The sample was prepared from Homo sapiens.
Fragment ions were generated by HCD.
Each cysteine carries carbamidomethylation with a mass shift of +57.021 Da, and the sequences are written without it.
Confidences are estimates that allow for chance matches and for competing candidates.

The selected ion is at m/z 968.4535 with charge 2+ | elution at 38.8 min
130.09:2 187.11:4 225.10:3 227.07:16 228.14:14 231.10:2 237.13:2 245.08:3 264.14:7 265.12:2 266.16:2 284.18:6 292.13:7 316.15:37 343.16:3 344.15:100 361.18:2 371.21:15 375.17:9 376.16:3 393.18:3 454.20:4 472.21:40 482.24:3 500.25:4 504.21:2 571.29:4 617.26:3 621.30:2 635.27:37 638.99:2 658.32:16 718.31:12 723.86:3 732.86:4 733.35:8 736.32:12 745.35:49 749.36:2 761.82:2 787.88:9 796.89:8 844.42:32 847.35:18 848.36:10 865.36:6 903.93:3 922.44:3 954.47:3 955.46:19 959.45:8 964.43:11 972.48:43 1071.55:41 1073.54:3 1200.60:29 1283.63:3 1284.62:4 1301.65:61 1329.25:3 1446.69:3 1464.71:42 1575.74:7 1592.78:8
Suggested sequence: [+42.0106]-SDVQYTEVQVSSAESHK, 99%
Mods: acetylation on the N-terminus | Formula: C81H126N22O33 | Calculated mass: 1934.8858 Da | Share of listed intensity explained: 95% | Bonds covered: 15 of 16 | From protein: Platelet endothelial cell adhesion molecule (PECAM1, P16284) | Taxon: Homo sapiens | Precursor neutral mass: 1934.892 Da
Marked peaks: 130.09 -> y1-17, 187.11 -> VS internal, 225.10 -> SH internal, 227.07 -> b2-18, 228.14 -> VQ internal, 231.10 -> TE internal, 237.13 -> YT-28 internal, 245.08 -> b2, 264.14 -> QY-28 internal, 265.12 -> YT internal, 266.16 -> y2-18, 284.18 -> y2, 292.13 -> QY internal, 316.15 -> a3, 343.16 -> DVQ internal, 344.15 -> b3, 371.21 -> y3, 375.17 -> QYT-18 internal, 393.18 -> QYT internal, 454.20 -> b4-18, 472.21 -> b4, 482.24 -> y4-18, 500.25 -> y4, 571.29 -> y5, 617.26 -> b5-18, 635.27 -> b5, 658.32 -> y6, 718.31 -> b6-18, 723.86 -> y13-18^2, 732.86 -> y13^2, 736.32 -> b6, 745.35 -> y7, 787.88 -> y14-18^2, 796.89 -> y14^2, 844.42 -> y8, 847.35 -> b7-18, 865.36 -> b7, 903.93 -> y16^2, 954.47 -> y9-18, 955.46 -> y9-17, 959.45 -> prec-18^2, 964.43 -> b8, 972.48 -> y9, 1071.55 -> y10, 1200.60 -> y11, 1283.63 -> y12-18, 1284.62 -> y12-17, 1301.65 -> y12, 1446.69 -> y13-18, 1464.71 -> y13, 1575.74 -> y14-17, 1592.78 -> y14